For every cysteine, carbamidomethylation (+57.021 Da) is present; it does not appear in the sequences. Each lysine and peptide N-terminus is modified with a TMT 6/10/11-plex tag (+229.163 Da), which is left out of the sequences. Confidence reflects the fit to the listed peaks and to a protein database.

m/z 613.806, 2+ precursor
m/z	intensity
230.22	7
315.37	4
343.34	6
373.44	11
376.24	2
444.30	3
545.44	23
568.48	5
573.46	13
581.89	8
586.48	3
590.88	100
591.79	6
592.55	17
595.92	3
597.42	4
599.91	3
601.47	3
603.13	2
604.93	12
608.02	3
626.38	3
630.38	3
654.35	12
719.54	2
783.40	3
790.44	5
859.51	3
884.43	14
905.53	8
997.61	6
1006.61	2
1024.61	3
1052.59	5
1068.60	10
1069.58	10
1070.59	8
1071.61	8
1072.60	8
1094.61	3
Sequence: LTEGCS[Formyl]FR (0.85)
Modifications: formylation on S6
Chemical formula: C49[13C]4H84N13[15N]O17S
Monoisotopic mass: 1225.5964 Da
Explained intensity: 33%
Observed mass: 1225.597 Da
Labelled peaks:
315.37	a1
343.34	b1
444.30	b2
545.44	a3
573.46	b3
597.42	y4
604.93	parent-H2O(2+)
630.38	b4
654.35	y5
783.40	y6
790.44	b5
884.43	y7
905.53	b6
1024.61	a7
1052.59	b7

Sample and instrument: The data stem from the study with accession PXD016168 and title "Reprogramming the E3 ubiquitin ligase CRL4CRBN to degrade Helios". The sample is from Homo sapiens. Recorded for this sample: run type: fraction series; strain: Jurkat; material: cells; health: T-cell acute lymphoblastic leukemia cell line; time: 4 hours; tmt channels: vehicle (DMSO) x3, ALV1 1 µM, ALV2 1 µM; fraction: 18. Protease: trypsin. The fragmentation method was CID, and the measurements were made on Orbitrap Fusion Lumos. Expect fragment mass errors of up to 0.5 m/z.